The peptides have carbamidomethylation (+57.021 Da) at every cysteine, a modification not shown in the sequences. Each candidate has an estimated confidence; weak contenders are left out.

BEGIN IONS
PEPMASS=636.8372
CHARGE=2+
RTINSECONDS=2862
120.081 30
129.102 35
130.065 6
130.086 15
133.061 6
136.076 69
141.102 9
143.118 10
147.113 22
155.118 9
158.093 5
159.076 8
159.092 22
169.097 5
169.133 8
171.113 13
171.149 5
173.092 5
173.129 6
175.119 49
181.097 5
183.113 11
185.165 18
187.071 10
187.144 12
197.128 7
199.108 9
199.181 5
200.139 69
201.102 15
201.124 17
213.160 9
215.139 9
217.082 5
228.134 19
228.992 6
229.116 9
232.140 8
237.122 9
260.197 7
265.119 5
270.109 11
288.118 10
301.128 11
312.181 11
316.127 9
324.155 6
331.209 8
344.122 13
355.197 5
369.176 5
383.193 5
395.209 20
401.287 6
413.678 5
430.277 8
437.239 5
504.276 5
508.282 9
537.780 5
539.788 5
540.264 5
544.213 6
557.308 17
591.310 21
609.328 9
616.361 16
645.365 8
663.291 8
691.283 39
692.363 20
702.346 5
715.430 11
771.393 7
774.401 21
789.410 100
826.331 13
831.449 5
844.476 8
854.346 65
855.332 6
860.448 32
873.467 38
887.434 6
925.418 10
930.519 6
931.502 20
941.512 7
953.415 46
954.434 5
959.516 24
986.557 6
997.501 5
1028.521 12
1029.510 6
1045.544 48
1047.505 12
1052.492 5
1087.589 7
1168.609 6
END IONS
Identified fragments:
| m/z | ion |
|---|---|
| 200.14 | a2 |
| 175.12 | y1 |
| 1045.54 | y9 |
| 159.09 | imm(W) |
| 931.50 | y8 |
| 228.13 | b2 |
| 616.36 | y5 |
| 1028.52 | y9-NH3 |
| 715.43 | y6 |
| 331.21 | y3 |
| 232.14 | y2 |
| 844.48 | y7 |
| 430.28 | y4 |
| 158.09 | y1-NH3 |
Proposed sequence: NLNSEVWVVGR
Confidence: 0.99
Theoretical neutral mass: 1271.6622 Da | Mass error: -1.9 ppm | Share of listed intensity explained: 21% | Backbone bonds with an ion: 9 of 10 | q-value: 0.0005 | Neutral mass: 1271.660 Da | Residues whose order the peaks leave open: N1-L2

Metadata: Conditions of this sample: organism: Metallosphaera javensis and Candidatus Micrarchaeota ARM-1; material: whole cells; treatment: co-culture with symbiont ARM-1. enzyme=trypsin. Instrument and fragmentation method: Orbitrap Exploris 480, HCD.